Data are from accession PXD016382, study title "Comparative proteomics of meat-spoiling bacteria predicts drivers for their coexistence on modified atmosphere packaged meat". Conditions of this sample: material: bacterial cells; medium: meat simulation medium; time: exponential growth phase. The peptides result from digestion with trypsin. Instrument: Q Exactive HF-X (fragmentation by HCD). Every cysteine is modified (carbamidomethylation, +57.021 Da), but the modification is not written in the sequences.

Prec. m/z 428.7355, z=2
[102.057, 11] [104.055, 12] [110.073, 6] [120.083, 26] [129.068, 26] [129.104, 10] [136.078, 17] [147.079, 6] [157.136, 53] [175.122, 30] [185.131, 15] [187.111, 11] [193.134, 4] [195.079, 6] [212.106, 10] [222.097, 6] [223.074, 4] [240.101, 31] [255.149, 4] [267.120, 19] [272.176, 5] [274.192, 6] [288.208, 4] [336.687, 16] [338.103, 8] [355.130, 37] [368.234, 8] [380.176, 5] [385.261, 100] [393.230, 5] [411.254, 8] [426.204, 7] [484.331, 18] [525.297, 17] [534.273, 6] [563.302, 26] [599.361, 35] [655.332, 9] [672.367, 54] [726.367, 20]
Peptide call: EQDVPIR (prob. 99%)
Calculated mass: 855.4450 Da | Explained intensity: 39% | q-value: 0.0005
Peak assignments: y1 at 175.122, y2 at 288.208, y3 at 385.261, y4 at 484.331, y5 at 599.361, y3-NH3 at 368.234, b2-H2O at 240.101, b3-H2O at 355.130, a1 at 102.057